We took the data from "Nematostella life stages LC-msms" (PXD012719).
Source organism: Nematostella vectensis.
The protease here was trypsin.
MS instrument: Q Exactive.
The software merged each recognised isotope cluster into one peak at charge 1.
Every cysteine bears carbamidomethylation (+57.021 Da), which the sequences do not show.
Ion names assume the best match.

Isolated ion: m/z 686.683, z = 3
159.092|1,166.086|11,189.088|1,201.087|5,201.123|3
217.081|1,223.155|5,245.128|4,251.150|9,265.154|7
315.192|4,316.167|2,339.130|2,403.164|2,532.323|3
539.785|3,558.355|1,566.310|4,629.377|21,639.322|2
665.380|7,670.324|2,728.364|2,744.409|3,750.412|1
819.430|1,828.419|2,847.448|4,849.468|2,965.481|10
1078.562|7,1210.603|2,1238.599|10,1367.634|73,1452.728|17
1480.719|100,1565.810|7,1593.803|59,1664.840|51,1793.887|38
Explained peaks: 166.086 y1+ +F, 265.154 y2+ +V, 828.419 b8+, 965.481 b9+ +H, 1078.562 b10+ +L, 539.785 b10++, 1238.599 b11+ +C, 1367.634 b12+ +E, 1480.719 b13+ +L, 1593.803 b14+ +L, 1664.840 b15+ +A, 1793.887 b16+ +E, 1210.603 a11+, 1452.728 a13+, 1565.810 a14+, 201.087 int. AE, 223.155 int. HL-CO, 251.150 int. HL, 403.164 int. LCE
Peptide call: SSRPEVATHLCELLAEVF
Certainty: 0.99
Competing matches: none found
PTMs: only the fixed ones | Molecular formula: C90H144N24O29S | Calculated mass: 2057.0252 Da | Share of listed intensity explained: 85% | Backbone bonds with an ion: 10 of 17